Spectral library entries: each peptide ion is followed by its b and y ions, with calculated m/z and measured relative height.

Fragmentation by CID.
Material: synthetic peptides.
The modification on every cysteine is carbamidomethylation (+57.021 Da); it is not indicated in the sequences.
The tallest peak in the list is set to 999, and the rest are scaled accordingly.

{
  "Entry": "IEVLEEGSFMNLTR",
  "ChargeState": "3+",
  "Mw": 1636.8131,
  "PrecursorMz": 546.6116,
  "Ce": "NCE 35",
  "data": [[175.12, 114, "y1"], [195.13, 15, "y3++"], [243.13, 601, "b2"], [252.15, 39, "y4++"], [276.17, 98, "y2"], [317.67, 137, "y5++"], [342.20, 171, "b3"], [389.25, 192, "y3"], [391.20, 428, "y6++"], [455.29, 263, "b4"], [463.23, 226, "y8++"], [503.29, 999, "y4"], [527.75, 208, "y9++"], [584.33, 339, "b5"], [634.33, 600, "y5"], [648.82, 221, "y11++"], [698.35, 816, "y12++"], [713.37, 313, "b6"], [762.87, 204, "y13++"], [781.40, 197, "y6"], [857.43, 277, "b8"], [868.43, 52, "y7"], [925.46, 17, "y8"], [1004.49, 320, "b9"], [1135.53, 27, "b10"], [1249.58, 14, "b11"]]
}

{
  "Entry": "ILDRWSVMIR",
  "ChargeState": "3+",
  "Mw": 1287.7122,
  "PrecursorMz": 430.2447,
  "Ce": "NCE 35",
  "data": [[175.12, 38, "y1"], [227.18, 82, "b2"], [288.20, 35, "y2"], [342.20, 10, "b3"], [386.21, 45, "b6++"], [396.22, 12, "y6++"], [419.24, 146, "y3"], [435.75, 10, "b7++"], [474.27, 23, "y7++"], [501.27, 20, "b8++"], [518.31, 157, "y4"], [531.78, 999, "y8++"], [588.32, 346, "y9++"], [605.34, 38, "y5"], [684.38, 13, "b5"], [771.41, 11, "b6"], [791.42, 2, "y6"], [870.48, 10, "b7"]]
}

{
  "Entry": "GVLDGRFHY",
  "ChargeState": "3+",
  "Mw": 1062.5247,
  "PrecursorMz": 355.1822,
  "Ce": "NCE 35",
  "data": [[157.10, 70, "b2"], [182.08, 1, "y1"], [270.18, 5, "b3"], [299.67, 1, "b6++"], [311.66, 1, "y4++"], [319.14, 1, "y2"], [340.17, 42, "y5++"], [385.21, 8, "b4"], [397.68, 37, "y6++"], [441.73, 1, "b8++"], [442.23, 1, "b5"], [454.22, 999, "y7++"], [466.21, 1, "y3"], [503.76, 1, "y8++"], [598.33, 1, "b6"], [679.33, 1, "y5"], [745.40, 1, "b7"], [794.36, 1, "y6"]]
}

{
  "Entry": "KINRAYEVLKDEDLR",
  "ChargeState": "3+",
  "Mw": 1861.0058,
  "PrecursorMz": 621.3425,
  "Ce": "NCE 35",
  "data": [[175.12, 3, "y1"], [202.12, 1, "y3++"], [242.19, 2, "b2"], [288.20, 326, "y2"], [292.19, 1, "b5++"], [324.15, 1, "y5++"], [356.23, 1, "b3"], [373.72, 3, "b6++"], [388.20, 13, "y6++"], [403.23, 5, "y3"], [438.24, 10, "b7++"], [444.74, 8, "y7++"], [487.77, 53, "b8++"], [494.28, 32, "y8++"], [512.33, 5, "b4"], [532.27, 21, "y4"], [544.32, 34, "b9++"], [558.80, 2, "y9++"], [583.37, 8, "b5"], [608.36, 31, "b10++"], [640.33, 2, "y10++"], [647.30, 71, "y5"], [665.88, 38, "b11++"], [675.85, 3, "y11++"], [730.40, 17, "b12++"], [746.43, 10, "b6"], [775.39, 56, "y6"], [787.91, 999, "b13++"], [810.92, 18, "y13++"], [844.45, 12, "b14++"], [867.46, 24, "y14++"], [875.47, 37, "b7"], [888.48, 21, "y7"], [974.54, 35, "b8"], [987.55, 5, "y8"], [1087.63, 44, "b9"], [1116.59, 1, "y9"], [1215.72, 1, "b10"], [1330.75, 1, "b11"], [1350.69, 1, "y11"]]
}

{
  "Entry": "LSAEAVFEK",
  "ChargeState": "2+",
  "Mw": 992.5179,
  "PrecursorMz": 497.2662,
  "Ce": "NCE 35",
  "data": [[147.11, 9, "y1"], [201.12, 232, "b2"], [272.16, 22, "b3"], [276.16, 24, "y2"], [297.17, 1, "y5++"], [361.69, 1, "y6++"], [397.21, 85, "y7++"], [401.20, 86, "b4"], [423.22, 171, "y3"], [440.72, 23, "y8++"], [472.24, 53, "b5"], [522.29, 141, "y4"], [571.31, 69, "b6"], [593.33, 266, "y5"], [718.38, 21, "b7"], [722.37, 241, "y6"], [793.41, 999, "y7"], [847.42, 37, "b8"], [880.44, 293, "y8"]]
}

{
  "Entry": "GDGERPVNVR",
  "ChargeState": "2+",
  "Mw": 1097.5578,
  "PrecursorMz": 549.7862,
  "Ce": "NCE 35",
  "data": [[173.06, 1, "b2"], [175.12, 21, "y1"], [230.08, 2, "b3"], [258.11, 1, "b5++"], [274.19, 5, "y2"], [292.68, 3, "y5++"], [356.17, 1, "b7++"], [359.12, 4, "b4"], [370.73, 87, "y6++"], [388.23, 10, "y3"], [413.20, 5, "b8++"], [435.25, 3, "y7++"], [463.76, 999, "y8++"], [487.30, 10, "y4"], [515.22, 33, "b5"], [521.28, 9, "y9++"], [584.35, 134, "y5"], [612.27, 2, "b6"], [711.34, 10, "b7"], [740.45, 1, "y6"], [825.38, 21, "b8"], [869.50, 1, "y7"], [924.45, 34, "b9"], [926.52, 1, "y8"], [1041.54, 1, "y9"]]
}

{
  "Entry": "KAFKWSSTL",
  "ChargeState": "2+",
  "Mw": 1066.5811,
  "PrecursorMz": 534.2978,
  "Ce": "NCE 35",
  "data": [[200.14, 68, "b2"], [233.15, 189, "y2"], [238.15, 4, "b4++"], [320.18, 42, "y3"], [331.19, 21, "b5++"], [347.21, 154, "b3"], [361.20, 17, "y6++"], [374.71, 16, "b6++"], [407.21, 54, "y4"], [418.23, 35, "b7++"], [434.73, 49, "y7++"], [468.75, 461, "b8++"], [470.25, 93, "y8++"], [475.30, 273, "b4"], [593.29, 147, "y5"], [661.38, 187, "b5"], [721.39, 210, "y6"], [748.41, 166, "b6"], [835.45, 188, "b7"], [868.46, 606, "y7"], [936.49, 97, "b8"], [939.49, 999, "y8"]]
}

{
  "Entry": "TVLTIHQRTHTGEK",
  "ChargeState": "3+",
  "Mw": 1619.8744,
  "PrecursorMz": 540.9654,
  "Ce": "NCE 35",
  "data": [[167.09, 1, "y3++"], [201.12, 55, "b2"], [276.16, 1, "y2"], [286.15, 1, "y5++"], [314.21, 10, "b3"], [333.18, 4, "y3"], [333.20, 4, "b6++"], [397.23, 8, "b7++"], [415.26, 11, "b4"], [434.22, 6, "y4"], [475.28, 12, "b8++"], [478.75, 25, "y8++"], [525.81, 11, "b9++"], [571.28, 2, "y5"], [603.82, 48, "y10++"], [644.86, 2, "b11++"], [654.34, 195, "y11++"], [665.40, 10, "b6"], [672.33, 5, "y6"], [673.37, 4, "b12++"], [710.89, 999, "y12++"], [737.89, 32, "b13++"], [760.42, 15, "y13++"], [793.46, 1, "b7"], [828.43, 2, "y7"], [949.56, 1, "b8"], [956.49, 2, "y8"], [1093.55, 1, "y9"], [1206.63, 1, "y10"]]
}

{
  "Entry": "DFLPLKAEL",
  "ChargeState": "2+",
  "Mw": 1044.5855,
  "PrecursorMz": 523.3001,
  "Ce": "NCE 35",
  "data": [[261.14, 12, "y2"], [263.10, 331, "b2"], [287.18, 6, "y5++"], [332.18, 15, "y3"], [335.71, 36, "y6++"], [376.19, 422, "b3"], [392.25, 90, "y7++"], [393.23, 28, "b7++"], [457.75, 60, "b8++"], [460.28, 18, "y4"], [465.79, 29, "y8++"], [473.24, 20, "b4"], [573.36, 13, "y5"], [586.32, 13, "b5"], [670.41, 999, "y6"], [714.42, 11, "b6"], [783.50, 158, "y7"], [785.46, 40, "b7"], [914.50, 129, "b8"], [930.57, 1, "y8"]]
}

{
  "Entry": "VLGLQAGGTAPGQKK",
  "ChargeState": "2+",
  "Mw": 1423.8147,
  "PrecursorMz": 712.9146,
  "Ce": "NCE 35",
  "data": [[213.16, 37, "b2"], [270.18, 184, "b3"], [275.21, 41, "y2"], [365.22, 9, "y7++"], [383.27, 73, "b4"], [393.73, 12, "y8++"], [403.27, 18, "y3"], [422.24, 27, "y9++"], [457.76, 24, "y10++"], [460.29, 38, "y4"], [511.32, 116, "b5"], [521.79, 82, "y11++"], [557.34, 991, "y5"], [578.33, 107, "y12++"], [582.36, 128, "b6"], [606.84, 851, "y13++"], [628.38, 254, "y6"], [639.38, 78, "b7"], [663.38, 264, "y14++"], [696.40, 92, "b8"], [729.43, 102, "y7"], [786.45, 267, "y8"], [797.45, 41, "b9"], [843.47, 999, "y9"], [868.49, 187, "b10"], [914.51, 902, "y10"], [965.54, 7, "b11"], [1022.56, 19, "b12"], [1042.56, 420, "y11"], [1150.62, 49, "b13"], [1155.65, 18, "y12"], [1212.67, 136, "y13"], [1278.72, 36, "b14"], [1325.75, 2, "y14"]]
}

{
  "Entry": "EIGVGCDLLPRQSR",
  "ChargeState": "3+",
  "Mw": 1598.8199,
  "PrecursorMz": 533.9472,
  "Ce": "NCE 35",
  "data": [[175.12, 2, "y1"], [243.13, 25, "b2"], [300.16, 3, "b3"], [322.19, 79, "y5++"], [378.73, 61, "y6++"], [390.21, 2, "y3"], [399.22, 16, "b4"], [435.27, 30, "y7++"], [456.25, 6, "b5"], [492.78, 107, "y8++"], [546.31, 1, "y4"], [572.80, 102, "y9++"], [601.31, 999, "y10++"], [616.28, 3, "b6"], [643.36, 2, "y5"], [650.84, 29, "y11++"], [679.35, 291, "y12++"], [713.36, 9, "b13++"], [731.30, 5, "b7"], [735.90, 3, "y13++"], [756.45, 2, "y6"], [844.39, 2, "b8"], [957.47, 1, "b9"]]
}

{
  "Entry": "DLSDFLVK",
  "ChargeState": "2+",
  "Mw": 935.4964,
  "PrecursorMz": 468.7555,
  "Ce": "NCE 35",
  "data": [[147.11, 26, "y1"], [229.12, 243, "b2"], [246.18, 22, "y2"], [311.18, 1, "y5++"], [316.15, 25, "b3"], [359.27, 8, "y3"], [411.24, 11, "y7++"], [431.18, 7, "b4"], [506.33, 16, "y4"], [578.25, 6, "b5"], [621.36, 67, "y5"], [691.33, 24, "b6"], [708.39, 999, "y6"], [790.40, 57, "b7"], [821.48, 1, "y7"]]
}

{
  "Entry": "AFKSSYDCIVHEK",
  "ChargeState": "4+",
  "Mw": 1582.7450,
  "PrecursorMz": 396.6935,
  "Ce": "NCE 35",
  "data": [[138.41, 1, "y3+++"], [147.11, 13, "y1"], [171.43, 5, "y4+++"], [174.11, 1, "b3++"], [207.11, 7, "y3++"], [209.13, 5, "y5+++"], [219.11, 49, "b2"], [256.64, 5, "y4++"], [261.14, 14, "b5++"], [262.47, 5, "y6+++"], [276.16, 41, "y2"], [300.81, 20, "y7+++"], [313.19, 23, "y5++"], [342.67, 50, "b6++"], [347.21, 11, "b3"], [355.17, 59, "y8+++"], [384.18, 76, "y9+++"], [413.19, 65, "y10+++"], [413.21, 65, "y3"], [434.24, 10, "b4"], [436.87, 5, "b11+++"], [450.72, 433, "y7++"], [455.89, 679, "y11+++"], [480.20, 91, "b8++"], [504.91, 999, "y12+++"], [512.28, 75, "y4"], [521.27, 23, "b5"], [532.25, 80, "y8++"], [536.74, 10, "b9++"], [575.76, 19, "y9++"], [586.28, 15, "b10++"], [619.28, 120, "y10++"], [625.37, 26, "y5"], [683.33, 11, "y11++"], [684.34, 18, "b6"], [719.33, 1, "b12++"], [785.40, 4, "y6"], [799.36, 3, "b7"], [900.42, 1, "y7"], [959.39, 1, "b8"], [1063.49, 1, "y8"], [1072.48, 1, "b9"]]
}